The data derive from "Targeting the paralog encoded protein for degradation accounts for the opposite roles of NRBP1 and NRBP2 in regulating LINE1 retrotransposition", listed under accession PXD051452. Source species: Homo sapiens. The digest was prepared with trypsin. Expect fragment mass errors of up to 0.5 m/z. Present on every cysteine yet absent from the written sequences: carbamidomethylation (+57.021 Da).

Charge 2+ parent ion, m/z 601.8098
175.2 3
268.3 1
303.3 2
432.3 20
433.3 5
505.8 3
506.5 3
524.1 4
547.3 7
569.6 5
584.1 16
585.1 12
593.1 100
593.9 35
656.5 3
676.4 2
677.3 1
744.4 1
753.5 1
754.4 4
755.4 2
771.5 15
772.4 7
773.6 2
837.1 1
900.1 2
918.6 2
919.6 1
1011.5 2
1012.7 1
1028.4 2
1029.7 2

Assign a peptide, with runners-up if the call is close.
QRLEEDKER
Estimated confidence: 0.99
Also possible: none

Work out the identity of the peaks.
175.2: y1 | 432.3: y3 | 433.3: y3 M+1 | 547.3: y4 | 593.1: parent-H2O^2+ | 656.5: b5 | 753.5: b6-H2O | 754.4: b6-NH3 | 755.4: b6-NH3 M+1 | 771.5: b6 | 772.4: b6 M+1 | 918.6: y7 | 919.6: y7 M+1 | 1011.5: b8-NH3 | 1028.4: b8

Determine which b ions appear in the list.
b5, b6 and b8.

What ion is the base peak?
The ion at m/z 593.1 is parent-H2O^2+, corresponding to the whole peptide after loss of water.